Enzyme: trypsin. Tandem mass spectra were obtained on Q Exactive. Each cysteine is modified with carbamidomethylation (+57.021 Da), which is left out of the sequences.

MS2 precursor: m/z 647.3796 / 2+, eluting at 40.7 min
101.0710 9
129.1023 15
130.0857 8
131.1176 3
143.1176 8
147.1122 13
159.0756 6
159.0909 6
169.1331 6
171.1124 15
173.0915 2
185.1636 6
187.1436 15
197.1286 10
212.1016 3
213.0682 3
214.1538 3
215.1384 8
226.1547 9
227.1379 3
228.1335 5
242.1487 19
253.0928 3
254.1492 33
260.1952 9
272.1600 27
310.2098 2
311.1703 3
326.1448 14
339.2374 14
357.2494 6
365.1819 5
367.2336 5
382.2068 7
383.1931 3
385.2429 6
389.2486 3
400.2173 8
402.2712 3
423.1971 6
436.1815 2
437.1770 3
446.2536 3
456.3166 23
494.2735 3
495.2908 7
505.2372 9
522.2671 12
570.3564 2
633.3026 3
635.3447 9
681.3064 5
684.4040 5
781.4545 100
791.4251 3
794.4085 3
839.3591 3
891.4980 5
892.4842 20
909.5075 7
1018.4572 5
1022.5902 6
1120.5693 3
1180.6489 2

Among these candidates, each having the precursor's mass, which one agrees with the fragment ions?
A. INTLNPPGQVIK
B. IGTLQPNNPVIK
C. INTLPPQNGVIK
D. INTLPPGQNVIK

Select B (IGTLQPNNPVIK).

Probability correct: 99%
Interpreted peaks:
Q immonium 101.07
y1-H2O 129.10
y1-NH3 130.09
a2 143.12
y1 147.11
int GT 159.08
int PV-CO 169.13
b2 171.11
int TL-CO 187.14
int PV 197.13
int PN 212.10
int LQ-CO 214.15
int TL 215.14
int LQ 242.15
b3-H2O 254.15
y2 260.20
b3 272.16
int PVI 310.21
int NPV 311.17
int PNN 326.14
a4 357.25
b4-H2O 367.23
b4 385.24
int GTLQ 400.22
int PNNP 423.20
y4 456.32
b5-H2O 495.29
int PNNPV 522.27
y5 570.36
int PNNPVI 635.34
y6 684.40
y7 781.45
y8-NH3 892.48
y8 909.51
y9 1022.59
y11 1180.65